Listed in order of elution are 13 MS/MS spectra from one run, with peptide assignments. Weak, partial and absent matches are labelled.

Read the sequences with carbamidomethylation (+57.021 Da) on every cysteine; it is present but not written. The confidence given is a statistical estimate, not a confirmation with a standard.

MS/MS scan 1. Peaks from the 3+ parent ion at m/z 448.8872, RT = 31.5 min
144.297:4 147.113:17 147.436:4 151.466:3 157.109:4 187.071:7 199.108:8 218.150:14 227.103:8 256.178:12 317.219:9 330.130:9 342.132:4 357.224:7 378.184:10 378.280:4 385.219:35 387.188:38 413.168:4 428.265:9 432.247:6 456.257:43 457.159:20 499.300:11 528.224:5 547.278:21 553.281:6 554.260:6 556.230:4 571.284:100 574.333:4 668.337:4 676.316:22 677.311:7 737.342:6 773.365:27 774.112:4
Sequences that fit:
1. RVEADPEDDVAK selected as M+1, confident
Matched intensity: 87%
Protein's organism: Hypsibius exemplaris
Neutral mass: 1343.640 Da (M+1 peak)
Fragment assignments:
m/z 147.113: y(1)
m/z 187.071: internal-AD
m/z 199.108: internal-PE-28
m/z 218.150: y(2)
m/z 227.103: internal-PE
m/z 256.178: b(2)
m/z 317.219: y(3)
m/z 330.130: internal-DDV
m/z 342.132: internal-DPE
m/z 357.224: a(3)
m/z 378.184: y(7)-18^2+
m/z 385.219: b(3)
m/z 387.188: y(7)^2+
m/z 413.168: internal-EADP
m/z 428.265: a(4)
m/z 432.247: y(4)
m/z 456.257: b(4)
m/z 457.159: internal-DPED
m/z 547.278: y(5)
m/z 554.260: b(5)-17
m/z 571.284: b(5)
m/z 668.337: b(6)
m/z 676.316: y(6)
m/z 773.365: y(7)

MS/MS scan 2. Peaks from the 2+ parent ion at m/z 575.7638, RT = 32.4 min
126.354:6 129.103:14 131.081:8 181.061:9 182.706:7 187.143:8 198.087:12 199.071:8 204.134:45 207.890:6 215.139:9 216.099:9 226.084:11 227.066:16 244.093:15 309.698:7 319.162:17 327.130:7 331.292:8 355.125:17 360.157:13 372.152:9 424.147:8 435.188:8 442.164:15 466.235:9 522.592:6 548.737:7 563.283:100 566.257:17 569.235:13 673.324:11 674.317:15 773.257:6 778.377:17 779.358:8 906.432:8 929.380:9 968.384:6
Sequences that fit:
1. QDQSQPFDGK selected as M+1, confident
Matched intensity: 66%
Neutral mass: 1149.513 Da (M+1 peak)
Fragment assignments:
m/z 129.103: y(1)-18
m/z 204.134: y(2)
m/z 216.099: a(2)
m/z 226.084: b(2)-18
m/z 227.066: b(2)-17
m/z 244.093: b(2)
m/z 319.162: y(3)
m/z 355.125: b(3)-17
m/z 360.157: internal-PFD
m/z 372.152: b(3)
m/z 466.235: y(4)
m/z 563.283: y(5)
m/z 566.257: precursor-18^2+
m/z 569.235: b(5)-18
m/z 674.317: y(6)-17
m/z 778.377: y(7)
m/z 906.432: y(8)

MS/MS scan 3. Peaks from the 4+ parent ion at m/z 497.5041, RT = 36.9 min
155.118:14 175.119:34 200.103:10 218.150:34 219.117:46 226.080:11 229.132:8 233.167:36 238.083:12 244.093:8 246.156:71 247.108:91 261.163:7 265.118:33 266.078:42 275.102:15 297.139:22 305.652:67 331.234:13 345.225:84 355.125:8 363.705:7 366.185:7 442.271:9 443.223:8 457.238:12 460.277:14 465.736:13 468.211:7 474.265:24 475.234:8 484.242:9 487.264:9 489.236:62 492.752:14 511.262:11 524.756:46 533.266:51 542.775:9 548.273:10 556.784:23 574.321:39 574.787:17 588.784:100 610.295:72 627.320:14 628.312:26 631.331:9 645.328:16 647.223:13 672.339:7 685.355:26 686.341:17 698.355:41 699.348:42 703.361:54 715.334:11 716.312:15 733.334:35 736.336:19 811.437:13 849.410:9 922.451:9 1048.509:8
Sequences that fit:
1. M(ox)VSQHHIQAQIANGE(-h2o)VAR, likely
Neutral mass: 1985.987 Da
Fragment assignments:
m/z 175.119: y(1)
m/z 200.103: internal-QA
m/z 219.117: a(2)
m/z 229.132: y(2)-17
m/z 246.156: y(2)
m/z 247.108: b(2)
m/z 305.652: y(6)-17^2+
m/z 345.225: y(3)
m/z 489.236: b(8)^2+
m/z 511.262: b(14)^3+
m/z 524.756: b(9)^2+
m/z 548.273: b(15)^3+
m/z 588.784: b(10)^2+
m/z 610.295: y(6)-17
m/z 627.320: y(6)
m/z 645.328: b(11)^2+
m/z 672.339: b(12)-17^2+
m/z 698.355: y(7)
m/z 811.437: y(8)
m/z 849.410: b(7)
m/z 1048.509: b(9)

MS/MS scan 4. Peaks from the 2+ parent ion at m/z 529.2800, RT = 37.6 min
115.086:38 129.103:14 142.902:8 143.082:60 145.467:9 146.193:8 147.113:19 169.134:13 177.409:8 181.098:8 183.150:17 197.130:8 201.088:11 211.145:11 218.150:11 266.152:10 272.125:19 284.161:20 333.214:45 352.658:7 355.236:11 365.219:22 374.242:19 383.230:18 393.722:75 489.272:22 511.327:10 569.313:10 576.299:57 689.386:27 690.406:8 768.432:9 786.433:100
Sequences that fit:
1. AAEPLSN(deam)GVAK, confident
Precursor error: +0.3 ppm
Matched intensity: 70%
Protein's organism: Hypsibius exemplaris
Neutral mass: 1056.545 Da
Fragment assignments:
m/z 115.086: a(2)
m/z 129.103: y(1)-18
m/z 143.082: b(2)
m/z 147.113: y(1)
m/z 183.150: internal-PL-28
m/z 201.088: internal-AE
m/z 211.145: internal-PL
m/z 218.150: y(2)
m/z 272.125: b(3)
m/z 374.242: y(4)
m/z 393.722: y(8)^2+
m/z 489.272: y(5)
m/z 576.299: y(6)
m/z 689.386: y(7)
m/z 768.432: y(8)-18
m/z 786.433: y(8)

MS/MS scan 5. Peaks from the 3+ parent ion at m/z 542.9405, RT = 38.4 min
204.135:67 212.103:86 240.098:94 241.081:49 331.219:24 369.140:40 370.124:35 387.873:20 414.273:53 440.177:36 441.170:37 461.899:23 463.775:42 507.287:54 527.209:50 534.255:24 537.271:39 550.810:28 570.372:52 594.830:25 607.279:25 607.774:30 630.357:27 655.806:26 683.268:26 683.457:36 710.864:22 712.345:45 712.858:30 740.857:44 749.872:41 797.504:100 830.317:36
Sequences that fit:
1. QEEAS(-h2o)SSENLRPLGK, likely
2. QEEASS(-h2o)SENLRPLGK, unlikely
The doubt is over which residue is modified.
Protein's organism: Hypsibius exemplaris
Neutral mass: 1625.800 Da
Fragment assignments for the first candidate:
m/z 204.135: y(2)
m/z 240.098: b(2)-18
m/z 241.081: b(2)-17
m/z 369.140: b(3)-18
m/z 370.124: b(3)-17
m/z 414.273: y(4)
m/z 440.177: b(4)-18
m/z 441.170: b(4)-17
m/z 463.775: y(8)^2+
m/z 507.287: y(9)^2+
m/z 527.209: b(5)
m/z 537.271: precursor-17^3+
m/z 550.810: y(10)^2+
m/z 570.372: y(5)
m/z 607.279: b(11)^2+
m/z 655.806: b(12)^2+
m/z 683.268: b(7)-18
m/z 683.457: y(6)
m/z 712.345: b(13)^2+
m/z 740.857: b(14)^2+
m/z 749.872: y(14)^2+
m/z 797.504: y(7)
m/z 830.317: b(8)

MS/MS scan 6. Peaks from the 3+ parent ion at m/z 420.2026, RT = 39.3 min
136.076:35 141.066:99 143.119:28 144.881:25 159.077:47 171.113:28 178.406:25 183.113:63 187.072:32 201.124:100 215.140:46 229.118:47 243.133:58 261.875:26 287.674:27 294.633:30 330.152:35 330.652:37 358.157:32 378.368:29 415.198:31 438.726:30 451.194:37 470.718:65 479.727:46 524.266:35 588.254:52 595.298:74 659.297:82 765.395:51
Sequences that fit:
1. ADLEAVAHEM(ox)R selected as M+1, confident
Matched intensity: 42%
Protein's organism: Hypsibius exemplaris
Neutral mass: 1257.586 Da (M+1 peak)
Fragment assignments:
m/z 159.077: a(2)
m/z 187.072: b(2)
m/z 294.633: y(4)^2+
m/z 330.152: y(5)^2+
m/z 330.652: y(5)^2+ isotope
m/z 415.198: y(7)^2+
m/z 451.194: y(3)
m/z 470.718: y(8)-18^2+
m/z 479.727: y(8)^2+
m/z 588.254: y(4)
m/z 595.298: y(5)-64
m/z 659.297: y(5)

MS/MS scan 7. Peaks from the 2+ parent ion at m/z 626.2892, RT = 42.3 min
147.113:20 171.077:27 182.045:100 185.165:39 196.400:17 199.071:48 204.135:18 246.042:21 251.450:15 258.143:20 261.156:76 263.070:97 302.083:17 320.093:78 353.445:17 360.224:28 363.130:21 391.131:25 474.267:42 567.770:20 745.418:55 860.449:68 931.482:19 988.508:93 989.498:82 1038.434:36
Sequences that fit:
1. DM(ox)GADGTINVGGK selected as M+1, confident
Matched intensity: 62%
Protein's organism: Hypsibius exemplaris
Neutral mass: 1250.564 Da (M+1 peak)
Fragment assignments:
m/z 147.113: y(1)
m/z 199.071: b(2)-64
m/z 204.135: y(2)
m/z 261.156: y(3)
m/z 263.070: b(2)
m/z 302.083: b(3)-18
m/z 320.093: b(3)
m/z 360.224: y(4)
m/z 391.131: b(4)
m/z 474.267: y(5)
m/z 745.418: y(8)
m/z 860.449: y(9)
m/z 931.482: y(10)
m/z 988.508: y(11)

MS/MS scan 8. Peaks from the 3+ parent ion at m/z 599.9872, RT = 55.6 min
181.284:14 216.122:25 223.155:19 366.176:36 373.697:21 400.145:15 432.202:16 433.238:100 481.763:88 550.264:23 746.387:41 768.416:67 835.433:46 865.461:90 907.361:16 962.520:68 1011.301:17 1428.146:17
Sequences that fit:
1. HIDPSLTAPPPVYHPR selected as M+1, probable
Matched intensity: 83%
Protein's organism: Hypsibius exemplaris
Neutral mass: 1796.940 Da (M+1 peak)
Fragment assignments:
m/z 223.155: a(2)
m/z 366.176: b(3)
m/z 373.697: b(7)-18^2+
m/z 433.238: y(7)^2+
m/z 481.763: y(8)^2+
m/z 550.264: b(5)
m/z 746.387: b(7)-18
m/z 768.416: y(6)
m/z 835.433: b(8)
m/z 865.461: y(7)
m/z 962.520: y(8)

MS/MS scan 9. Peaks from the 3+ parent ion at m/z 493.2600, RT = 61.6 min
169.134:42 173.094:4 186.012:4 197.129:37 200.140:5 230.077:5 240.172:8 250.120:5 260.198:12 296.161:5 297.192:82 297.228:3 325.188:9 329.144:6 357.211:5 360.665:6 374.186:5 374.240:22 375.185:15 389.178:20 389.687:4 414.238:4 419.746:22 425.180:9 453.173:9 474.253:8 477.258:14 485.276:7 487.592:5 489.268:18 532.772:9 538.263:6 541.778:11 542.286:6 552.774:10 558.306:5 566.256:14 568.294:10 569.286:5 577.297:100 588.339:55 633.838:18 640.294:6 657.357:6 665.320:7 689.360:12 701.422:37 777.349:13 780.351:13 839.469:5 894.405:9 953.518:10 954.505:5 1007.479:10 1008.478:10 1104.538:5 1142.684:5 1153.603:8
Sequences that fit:
1. GAT(-h2o)IAEDHLVDNLK, probable
Precursor error: +0.6 ppm
Matched intensity: 74%
Protein's organism: Hypsibius exemplaris
Neutral mass: 1476.758 Da
Fragment assignments:
m/z 169.134: internal-T(-h2o)I-28
m/z 197.129: internal-T(-h2o)I
m/z 230.077: internal-DN
m/z 260.198: y(2)
m/z 297.192: a(4)
m/z 325.188: b(4)
m/z 357.211: y(3)-17
m/z 374.240: y(3)
m/z 389.178: b(8)^2+
m/z 419.746: y(7)^2+
m/z 453.173: internal-AEDH
m/z 474.253: y(13)^3+
m/z 477.258: y(8)^2+
m/z 487.592: precursor-17^3+
m/z 489.268: y(4)
m/z 532.772: y(9)-18^2+
m/z 541.778: y(9)^2+
m/z 552.774: b(11)^2+
m/z 568.294: y(10)-18^2+
m/z 577.297: y(10)^2+
m/z 588.339: y(5)
m/z 633.838: y(11)^2+
m/z 640.294: b(7)
m/z 701.422: y(6)
m/z 777.349: b(8)
m/z 953.518: y(8)
m/z 1104.538: b(11)
m/z 1153.603: y(10)

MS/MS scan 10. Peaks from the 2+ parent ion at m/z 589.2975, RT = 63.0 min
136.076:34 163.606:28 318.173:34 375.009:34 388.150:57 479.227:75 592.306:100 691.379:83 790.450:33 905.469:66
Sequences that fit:
1. SGQDVVIGGW(diox)K, probable
Precursor error: +2.5 ppm
Matched intensity: 76%
Protein's organism: Hypsibius exemplaris
Neutral mass: 1176.580 Da
Fragment assignments:
m/z 388.150: b(4)
m/z 479.227: y(4)
m/z 592.306: y(5)
m/z 691.379: y(6)
m/z 790.450: y(7)
m/z 905.469: y(8)

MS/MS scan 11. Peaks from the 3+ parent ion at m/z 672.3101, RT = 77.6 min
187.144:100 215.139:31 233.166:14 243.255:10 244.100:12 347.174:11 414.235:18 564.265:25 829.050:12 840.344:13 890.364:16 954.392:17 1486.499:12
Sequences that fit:
1. TIQAFIEQENEM(ox)SSQDK selected as M+1, probable
Matched intensity: 74%
Protein's organism: Hypsibius exemplaris
Neutral mass: 2013.908 Da (M+1 peak)
Fragment assignments:
m/z 187.144: a(2)
m/z 215.139: b(2)
m/z 347.174: internal-QAF
m/z 414.235: b(4)
m/z 564.265: y(5)
m/z 840.344: y(7)
m/z 954.392: y(8)

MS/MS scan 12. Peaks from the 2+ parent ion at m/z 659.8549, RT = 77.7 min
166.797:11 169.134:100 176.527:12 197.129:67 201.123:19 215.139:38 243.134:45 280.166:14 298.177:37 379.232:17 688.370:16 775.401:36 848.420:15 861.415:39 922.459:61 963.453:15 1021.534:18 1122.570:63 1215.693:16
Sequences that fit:
1. PVTVFSLENGAGK, probable
Precursor error: +1.8 ppm
Matched intensity: 83%
Protein's organism: Hypsibius exemplaris
Neutral mass: 1317.695 Da
Fragment assignments:
m/z 169.134: a(2)
m/z 197.129: b(2)
m/z 201.123: internal-VT
m/z 215.139: internal-LE-28
m/z 243.134: internal-LE
m/z 280.166: b(3)-18
m/z 298.177: b(3)
m/z 379.232: b(4)-18
m/z 688.370: y(7)
m/z 775.401: y(8)
m/z 922.459: y(9)
m/z 1021.534: y(10)
m/z 1122.570: y(11)

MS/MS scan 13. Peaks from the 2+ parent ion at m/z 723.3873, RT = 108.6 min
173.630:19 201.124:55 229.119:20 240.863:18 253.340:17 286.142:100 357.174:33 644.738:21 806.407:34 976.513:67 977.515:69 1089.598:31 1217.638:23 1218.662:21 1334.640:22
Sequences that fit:
1. DIGAIGIDVW(diox)QVK, unlikely
Neutral mass: 1444.760 Da
Fragment assignments:
m/z 201.124: a(2)
m/z 229.119: b(2)
m/z 286.142: b(3)
m/z 357.174: b(4)
m/z 806.407: y(6)
m/z 976.513: y(8)
m/z 977.515: y(8) isotope
m/z 1089.598: y(9)

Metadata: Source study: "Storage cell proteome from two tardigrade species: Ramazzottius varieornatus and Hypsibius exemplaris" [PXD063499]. Species listed for the study: Ramazzottius varieornatus and Hypsibius exemplaris. The sample: material: storage cells; treatment: starved 48 h. Protein digestion was performed with trypsin. Run on Orbitrap Exploris 480, fragmented with HCD.